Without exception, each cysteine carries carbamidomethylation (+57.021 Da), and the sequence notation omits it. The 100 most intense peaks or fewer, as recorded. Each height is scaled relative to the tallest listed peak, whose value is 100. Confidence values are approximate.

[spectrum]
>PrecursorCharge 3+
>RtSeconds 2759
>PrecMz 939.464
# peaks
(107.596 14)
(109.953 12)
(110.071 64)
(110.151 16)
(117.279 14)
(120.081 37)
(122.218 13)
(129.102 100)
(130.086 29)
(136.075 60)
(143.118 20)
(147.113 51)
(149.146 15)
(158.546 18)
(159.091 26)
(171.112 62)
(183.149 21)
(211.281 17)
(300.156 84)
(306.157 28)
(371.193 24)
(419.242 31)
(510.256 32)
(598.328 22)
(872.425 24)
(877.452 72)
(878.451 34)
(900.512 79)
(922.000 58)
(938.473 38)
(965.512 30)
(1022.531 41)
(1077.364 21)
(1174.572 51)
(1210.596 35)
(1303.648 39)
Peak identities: 110.071 -> Imm-H | 129.102 -> y1-H2O | 130.086 -> y1-NH3 | 136.075 -> Imm-Y | 143.118 -> a2 | 147.113 -> y1 | 159.091 -> Imm-W | 171.112 -> b2 | 300.156 -> b3 | 306.157 -> int(PAH) | 371.193 -> int(AEVA) | 419.242 -> int(PAHI) | 510.256 -> y4 | 965.512 -> y8 | 1022.531 -> y9 | 1303.648 -> y12
ID: VAEVAPAHIYSMMIGSHGVGWIYAEK, high, 90%
Chemical formula: C129H194N32O35S2
Calculated mass: 2815.3826 Da
Matched intensity: 54%
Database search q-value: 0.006
Stretches of unproven order: V1-A2, V4-I14, G15-H17, V19-I22, Y23-E25

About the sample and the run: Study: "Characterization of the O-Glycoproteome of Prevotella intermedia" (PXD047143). Organism of origin: Prevotella intermedia ATCC 25611 = DSM 20706. Sample details: strain: ATCC 25611. Digest: trypsin. Measurements were performed with Orbitrap Fusion Lumos as the instrument.